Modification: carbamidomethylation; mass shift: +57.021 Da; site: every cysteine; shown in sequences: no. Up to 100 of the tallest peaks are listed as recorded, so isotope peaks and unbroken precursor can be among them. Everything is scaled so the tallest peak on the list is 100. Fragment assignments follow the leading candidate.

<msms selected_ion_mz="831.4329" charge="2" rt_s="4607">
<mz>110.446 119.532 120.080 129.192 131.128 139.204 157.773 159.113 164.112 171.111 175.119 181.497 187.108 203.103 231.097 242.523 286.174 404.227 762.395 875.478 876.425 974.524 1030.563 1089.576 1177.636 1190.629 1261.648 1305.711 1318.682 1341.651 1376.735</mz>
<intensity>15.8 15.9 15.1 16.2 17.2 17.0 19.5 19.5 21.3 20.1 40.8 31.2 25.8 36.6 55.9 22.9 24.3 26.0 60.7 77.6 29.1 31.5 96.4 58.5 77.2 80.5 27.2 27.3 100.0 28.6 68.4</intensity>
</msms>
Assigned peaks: [(175.119, "y1 +R"), (762.395, "y6"), (875.478, "y7 +L"), (1089.576, "y9 +DV"), (1190.629, "y10 +T"), (1261.648, "y11 +A"), (1318.682, "y12 +G"), (231.097, "b2 +TE"), (203.103, "a2"), (171.111, "int. LG")]
Best hit: TELGATDVLCVNTIR [0.99]
Chemical formula: C69H120N20O25S | Calculated mass: 1660.8454 Da | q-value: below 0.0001 | Taxon: Toxoplasma gondii | Order taken from the database: T1-E2, D7-V8, C10-I14
Probable co-eluting peptide: SVVAQFNASQLITQR, charge 2, m/z 831.45; its peaks: b2 187.108, y3 404.227, y9 1030.563, y10 1177.636, y12 1376.735

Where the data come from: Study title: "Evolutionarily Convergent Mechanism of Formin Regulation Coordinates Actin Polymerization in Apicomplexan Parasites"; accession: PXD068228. The sample was prepared from Toxoplasma gondii ME49. Sample conditions: strain: ME49; extract: in-gel tryptic digest. The enzyme used for digestion was trypsin. Instrument used: Orbitrap Eclipse.